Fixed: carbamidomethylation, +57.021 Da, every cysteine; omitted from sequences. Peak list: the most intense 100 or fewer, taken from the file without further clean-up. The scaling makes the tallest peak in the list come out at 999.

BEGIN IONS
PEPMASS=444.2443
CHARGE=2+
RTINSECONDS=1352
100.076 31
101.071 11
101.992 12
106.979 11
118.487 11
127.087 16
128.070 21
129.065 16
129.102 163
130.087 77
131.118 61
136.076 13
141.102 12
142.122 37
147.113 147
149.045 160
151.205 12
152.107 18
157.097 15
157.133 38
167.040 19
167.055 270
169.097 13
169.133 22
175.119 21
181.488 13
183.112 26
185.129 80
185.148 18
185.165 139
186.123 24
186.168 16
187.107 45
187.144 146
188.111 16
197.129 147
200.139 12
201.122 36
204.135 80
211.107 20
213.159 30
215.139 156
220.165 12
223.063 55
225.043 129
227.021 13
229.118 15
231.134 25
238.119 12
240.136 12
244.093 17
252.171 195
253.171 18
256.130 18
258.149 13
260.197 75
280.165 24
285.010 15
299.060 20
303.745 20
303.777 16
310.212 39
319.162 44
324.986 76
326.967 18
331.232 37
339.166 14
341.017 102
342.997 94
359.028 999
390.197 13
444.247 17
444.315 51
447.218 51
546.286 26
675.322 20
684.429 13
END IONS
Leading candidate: LVEVGADGK
Probability: 0.99
Elemental formula: C38H66N10O14
Theoretical neutral mass: 886.4760 Da
Mass error: -2.2 ppm
Observed mass: 886.474 Da
Order taken from the database: L1-V2
Annotation: y1 = 147.113, y2 = 204.135, y3 = 319.162, y4 = 390.197, y5 = 447.218, y6 = 546.286, y7 = 675.322, b2 = 213.159, y1-H2O = 129.102, y1-NH3 = 130.087, y2-H2O = 186.123, y2-NH3 = 187.107, a2 = 185.165, precursor^2+ = 444.247, a2 isotope = 186.168

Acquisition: Species: Drosophila melanogaster. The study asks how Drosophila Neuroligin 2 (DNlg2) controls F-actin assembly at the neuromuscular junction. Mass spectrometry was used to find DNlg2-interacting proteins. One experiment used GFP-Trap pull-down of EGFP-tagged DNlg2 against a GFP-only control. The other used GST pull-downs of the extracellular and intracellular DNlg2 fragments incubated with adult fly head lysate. The sample: extract: affinity pull-down. Peptides were produced with trypsin as the protease. Fragmentation: HCD; instrument: Q Exactive.